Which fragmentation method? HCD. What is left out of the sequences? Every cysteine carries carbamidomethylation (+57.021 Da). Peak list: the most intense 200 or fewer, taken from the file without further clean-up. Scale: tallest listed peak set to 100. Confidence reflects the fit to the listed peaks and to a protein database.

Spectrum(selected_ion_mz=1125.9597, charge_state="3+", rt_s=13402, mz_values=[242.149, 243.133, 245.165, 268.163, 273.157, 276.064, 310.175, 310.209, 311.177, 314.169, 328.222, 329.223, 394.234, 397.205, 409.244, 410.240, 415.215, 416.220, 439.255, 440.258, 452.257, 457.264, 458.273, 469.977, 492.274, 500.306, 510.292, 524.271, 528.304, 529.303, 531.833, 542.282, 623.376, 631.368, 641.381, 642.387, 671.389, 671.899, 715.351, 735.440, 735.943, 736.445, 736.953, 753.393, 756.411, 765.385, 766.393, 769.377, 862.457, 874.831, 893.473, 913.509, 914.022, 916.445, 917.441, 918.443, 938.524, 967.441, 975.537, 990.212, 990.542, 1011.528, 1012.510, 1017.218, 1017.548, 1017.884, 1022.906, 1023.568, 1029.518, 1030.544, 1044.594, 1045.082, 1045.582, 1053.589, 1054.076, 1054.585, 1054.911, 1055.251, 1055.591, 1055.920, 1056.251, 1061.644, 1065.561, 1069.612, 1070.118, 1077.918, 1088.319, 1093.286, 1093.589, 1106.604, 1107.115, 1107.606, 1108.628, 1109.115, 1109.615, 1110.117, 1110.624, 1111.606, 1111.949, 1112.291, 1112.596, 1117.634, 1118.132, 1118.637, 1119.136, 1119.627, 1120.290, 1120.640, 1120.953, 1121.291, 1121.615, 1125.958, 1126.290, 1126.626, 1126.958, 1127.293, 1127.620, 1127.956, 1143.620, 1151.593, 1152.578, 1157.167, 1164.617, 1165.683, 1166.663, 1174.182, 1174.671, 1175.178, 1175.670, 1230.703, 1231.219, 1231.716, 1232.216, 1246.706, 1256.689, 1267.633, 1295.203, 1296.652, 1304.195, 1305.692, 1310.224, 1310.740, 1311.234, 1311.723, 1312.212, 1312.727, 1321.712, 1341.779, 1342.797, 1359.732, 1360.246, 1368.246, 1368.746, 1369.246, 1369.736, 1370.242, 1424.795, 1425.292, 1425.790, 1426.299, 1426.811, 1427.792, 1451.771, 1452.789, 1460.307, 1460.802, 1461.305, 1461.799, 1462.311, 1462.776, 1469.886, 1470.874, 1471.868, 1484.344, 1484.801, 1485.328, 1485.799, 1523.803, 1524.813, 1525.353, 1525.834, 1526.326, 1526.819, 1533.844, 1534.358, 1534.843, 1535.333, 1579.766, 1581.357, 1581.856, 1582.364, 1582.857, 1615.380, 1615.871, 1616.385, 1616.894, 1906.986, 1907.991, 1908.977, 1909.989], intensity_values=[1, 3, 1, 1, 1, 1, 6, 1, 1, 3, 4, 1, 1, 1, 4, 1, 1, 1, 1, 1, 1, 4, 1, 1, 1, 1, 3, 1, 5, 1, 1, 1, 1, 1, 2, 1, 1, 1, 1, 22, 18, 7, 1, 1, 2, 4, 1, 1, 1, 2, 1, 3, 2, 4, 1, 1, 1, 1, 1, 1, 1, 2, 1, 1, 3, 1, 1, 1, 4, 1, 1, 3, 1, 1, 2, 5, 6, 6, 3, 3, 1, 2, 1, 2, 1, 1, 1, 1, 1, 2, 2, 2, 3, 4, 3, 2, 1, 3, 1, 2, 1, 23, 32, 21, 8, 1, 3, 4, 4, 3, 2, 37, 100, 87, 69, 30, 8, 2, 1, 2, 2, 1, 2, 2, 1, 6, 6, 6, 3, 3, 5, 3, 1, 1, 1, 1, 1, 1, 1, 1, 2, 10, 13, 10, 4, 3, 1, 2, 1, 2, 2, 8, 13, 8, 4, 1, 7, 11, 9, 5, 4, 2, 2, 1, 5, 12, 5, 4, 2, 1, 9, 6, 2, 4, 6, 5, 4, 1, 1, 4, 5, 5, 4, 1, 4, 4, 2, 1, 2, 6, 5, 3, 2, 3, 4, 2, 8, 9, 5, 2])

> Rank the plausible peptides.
{"TLLEALDCILPPTRPTDKPLRLPLQDVYK": "confident, 99%"}

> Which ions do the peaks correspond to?
mz,ion
310.175,y2
409.244,y3
524.271,y4
862.457,y7
975.537,y8
1341.779,y11
671.389,y11++
1469.886,y12
735.440,y12++
1117.634,y19++
1174.182,y20++
1230.703,y21++
1310.740,y22++
1368.246,y23++
1424.795,y24++
1460.307,y25++
1581.357,y27++
1054.585,y27+++
328.222,b3
457.264,b4
528.304,b5
641.381,b6
756.411,b7
916.445,b8
1029.518,b9
1906.986,b17
1484.344,b26++
1533.844,b27++
1615.380,b28++
1108.628,y19-H2O++
1109.115,y19-NH3++
1165.683,y20-NH3++
1359.732,y23-NH3++
1451.771,y25-NH3++
310.209,b3-H2O
439.255,b4-H2O
510.292,b5-H2O
623.376,b6-H2O
1011.528,b9-H2O
1525.353,b27-NH3++
500.306,a5
1120.290,parent-NH3+++
1125.958,parent+++
242.149,internal LQ
243.133,internal LE
276.064,internal DC
314.169,internal LEA
452.257,internal PPTR
311.177,y2 isotope
329.223,b3 isotope
529.303,b5 isotope
642.387,b6 isotope
735.943,y12++ isotope
736.445,y12++ 2nd isotope
736.953,y12++ 3rd isotope
917.441,b8 isotope
918.443,b8 2nd isotope
1054.911,y27+++ isotope
1055.251,y27+++ 2nd isotope
1055.591,y27+++ 3rd isotope
1109.615,y19-NH3++ isotope
1110.117,y19-NH3++ 2nd isotope
1110.624,y19-NH3++ 3rd isotope
1118.132,y19++ isotope
1118.637,y19++ 2nd isotope
1119.136,y19++ 3rd isotope
1126.290,parent+++ isotope
1126.626,parent+++ 2nd isotope
1126.958,parent+++ 3rd isotope
1311.234,y22++ isotope
1368.746,y23++ isotope
1369.246,y23++ 2nd isotope
1369.736,y23++ 3rd isotope
1425.292,y24++ isotope
1425.790,y24++ 2nd isotope
1426.299,y24++ 3rd isotope
1460.802,y25++ isotope
1461.305,y25++ 2nd isotope
1461.799,y25++ 3rd isotope
1534.358,b27++ isotope
1581.856,y27++ isotope
1582.364,y27++ 2nd isotope
1582.857,y27++ 3rd isotope
1615.871,b28++ isotope
1616.385,b28++ 2nd isotope
1616.894,b28++ 3rd isotope
1907.991,b17 isotope